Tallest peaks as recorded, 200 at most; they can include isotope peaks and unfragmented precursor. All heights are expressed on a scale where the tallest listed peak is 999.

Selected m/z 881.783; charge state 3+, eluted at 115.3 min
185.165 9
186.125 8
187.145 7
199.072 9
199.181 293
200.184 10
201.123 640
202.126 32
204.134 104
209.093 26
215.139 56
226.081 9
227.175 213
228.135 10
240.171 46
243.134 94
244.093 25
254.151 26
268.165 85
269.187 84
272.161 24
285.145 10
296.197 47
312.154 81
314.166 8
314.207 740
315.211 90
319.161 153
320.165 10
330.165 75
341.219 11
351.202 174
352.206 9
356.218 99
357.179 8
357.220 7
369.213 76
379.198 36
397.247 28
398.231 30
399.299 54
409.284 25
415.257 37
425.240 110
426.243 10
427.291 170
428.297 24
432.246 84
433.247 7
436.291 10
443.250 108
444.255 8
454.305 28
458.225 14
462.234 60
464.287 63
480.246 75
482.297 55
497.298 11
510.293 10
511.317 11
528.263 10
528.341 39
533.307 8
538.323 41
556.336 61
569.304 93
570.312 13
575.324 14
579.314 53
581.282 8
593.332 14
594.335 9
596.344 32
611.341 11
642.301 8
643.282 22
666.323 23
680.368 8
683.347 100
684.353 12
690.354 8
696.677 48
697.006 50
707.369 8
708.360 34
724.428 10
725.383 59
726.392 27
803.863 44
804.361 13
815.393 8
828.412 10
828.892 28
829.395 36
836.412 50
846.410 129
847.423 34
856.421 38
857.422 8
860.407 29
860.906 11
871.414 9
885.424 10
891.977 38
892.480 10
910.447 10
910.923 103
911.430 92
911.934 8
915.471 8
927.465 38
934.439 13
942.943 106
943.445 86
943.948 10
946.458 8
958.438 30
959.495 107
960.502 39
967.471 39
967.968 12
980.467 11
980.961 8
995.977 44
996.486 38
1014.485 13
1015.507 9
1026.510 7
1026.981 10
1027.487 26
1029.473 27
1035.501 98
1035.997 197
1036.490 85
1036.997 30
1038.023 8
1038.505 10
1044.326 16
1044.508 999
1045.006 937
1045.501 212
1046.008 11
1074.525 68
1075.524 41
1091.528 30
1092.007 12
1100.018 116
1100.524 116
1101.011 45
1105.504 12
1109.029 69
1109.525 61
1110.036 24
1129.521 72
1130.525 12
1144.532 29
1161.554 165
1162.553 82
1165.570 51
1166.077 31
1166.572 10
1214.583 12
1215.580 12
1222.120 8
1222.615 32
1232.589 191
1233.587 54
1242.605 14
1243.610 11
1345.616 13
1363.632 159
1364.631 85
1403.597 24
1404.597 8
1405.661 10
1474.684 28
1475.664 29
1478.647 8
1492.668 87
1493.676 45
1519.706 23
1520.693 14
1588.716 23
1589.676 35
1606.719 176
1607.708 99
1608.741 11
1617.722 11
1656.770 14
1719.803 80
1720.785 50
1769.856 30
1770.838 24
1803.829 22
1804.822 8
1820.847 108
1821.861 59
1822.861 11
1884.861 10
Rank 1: SIIIEPGITLNEMASDIYNHIDGK
Assignment confidence: very high, 99%
Modifications: none | Intensity explained: 77% | Cleavages seen: 21 of 23 | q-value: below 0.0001 | From protein: Uncharacterized protein YxbA (yxbA, P46325) | Position in protein: 22-45 | Precursor neutral mass: 2642.327 Da | Order not shown by the fragments: S1-I2, G23-K24
Assigned peaks:
| m/z | ion |
|---|---|
| 204.13 | y2 +GK |
| 319.16 | y3 +D |
| 432.25 | y4 +I |
| 569.30 | y5 +H |
| 683.35 | y6 +N |
| 846.41 | y7 +Y |
| 959.50 | y8 +I |
| 480.25 | y8^2+ |
| 1074.53 | y9 +D |
| 1161.55 | y10 +S |
| 581.28 | y10^2+ |
| 1232.59 | y11 +A |
| 1363.63 | y12 +M |
| 1492.67 | y13 +E |
| 1606.72 | y14 +N |
| 803.86 | y14^2+ |
| 1719.80 | y15 +L |
| 860.41 | y15^2+ |
| 1820.85 | y16 +T |
| 910.92 | y16^2+ |
| 967.47 | y17^2+ +I |
| 995.98 | y18^2+ +G |
| 1044.51 | y19^2+ +P |
| 1109.03 | y20^2+ +E |
| 1165.57 | y21^2+ +I |
| 1222.12 | y22^2+ +I |
| 201.12 | b2 +SI |
| 314.21 | b3 +I |
| 427.29 | b4 +I |
| 556.34 | b5 +E |
| 186.13 | y2-H2O |
| 666.32 | y6-NH3 |
| 1144.53 | y10-NH3 |
| 1214.58 | y11-H2O |
| 1345.62 | y12-H2O |
| 1588.72 | y14-H2O |
| 1803.83 | y16-NH3 |
| 1035.50 | y19-H2O^2+ |
| 1036.00 | y19-NH3^2+ |
| 1100.02 | y20-H2O^2+ |
| 296.20 | b3-H2O |
| 409.28 | b4-H2O |
| 538.32 | b5-H2O |
| 399.30 | a4 |
| 528.34 | a5 |
| 187.15 | int(IT-CO) |
| 199.18 | int(II-CO) |
| 215.14 | int(IT) |
| 226.08 | int(NE-H2O) |
| 227.18 | int(II) |
| 228.14 | int(LN) |
| 243.13 | int(IE) |
| 244.09 | int(NE) |
| 254.15 | int(GIT-H2O) |
| 268.17 | int(PGI) |
| 272.16 | int(GIT) |
| 356.22 | int(IIE) |
| 357.18 | int(LNE) |
| 369.21 | int(PGIT) |
| 458.23 | int(TLNE) |
| 482.30 | int(PGITL) |
| 596.34 | int(PGITLN) |
| 200.18 | int(II-CO) isotope |
| 202.13 | b2 isotope |
| 315.21 | b3 isotope |
| 320.17 | y3 isotope |
| 357.22 | int(IIE) isotope |
| 428.30 | b4 isotope |
| 433.25 | y4 isotope |
| 570.31 | y5 isotope |
| 684.35 | y6 isotope |
| 804.36 | y14^2+ isotope |
| 860.91 | y15^2+ isotope |
| 911.43 | y16^2+ isotope |
| 911.93 | y16^2+ 2nd isotope |
| 960.50 | y8 isotope |
| 967.97 | y17^2+ isotope |
| 996.49 | y18^2+ isotope |
| 1036.49 | y19-NH3^2+ isotope |
| 1037.00 | y19-NH3^2+ 2nd isotope |
| 1045.01 | y19^2+ isotope |
| 1045.50 | y19^2+ 2nd isotope |
| 1046.01 | y19^2+ 3rd isotope |
| 1075.52 | y9 isotope |
| 1100.52 | y20-H2O^2+ isotope |
| 1109.53 | y20^2+ isotope |
| 1110.04 | y20^2+ 2nd isotope |
| 1162.55 | y10 isotope |
| 1166.08 | y21^2+ isotope |
| 1166.57 | y21^2+ 2nd isotope |
| 1215.58 | y11-H2O isotope |
| 1233.59 | y11 isotope |
| 1364.63 | y12 isotope |
| 1493.68 | y13 isotope |
| 1607.71 | y14 isotope |
| 1804.82 | y16-NH3 isotope |
| 1821.86 | y16 isotope |
| 1822.86 | y16 2nd isotope |

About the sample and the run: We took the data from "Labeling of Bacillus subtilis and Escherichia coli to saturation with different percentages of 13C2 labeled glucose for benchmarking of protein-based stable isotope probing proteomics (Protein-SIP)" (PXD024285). The study covers Escherichia coli and Bacillus subtilis subsp. subtilis 6051-HGW. Benchmark for protein-based stable isotope probing: Escherichia coli and Bacillus subtilis pure cultures were grown to saturation labeling with glucose in which 0 to 10% was replaced by single-carbon labeled 13C2 glucose (eight levels, triplicate cultures). Proteomes were measured to test algorithms estimating 13C content of peptides. Sample conditions: strain: ATCC 6051; material: cells; medium: Bacillus minimal medium with glucose; treatment: glucose-2-13C labeling; dose: 0% 13C2 glucose (natural abundance). Digestion was done with trypsin. Note that the data were acquired on Q Exactive Plus with HCD fragmentation.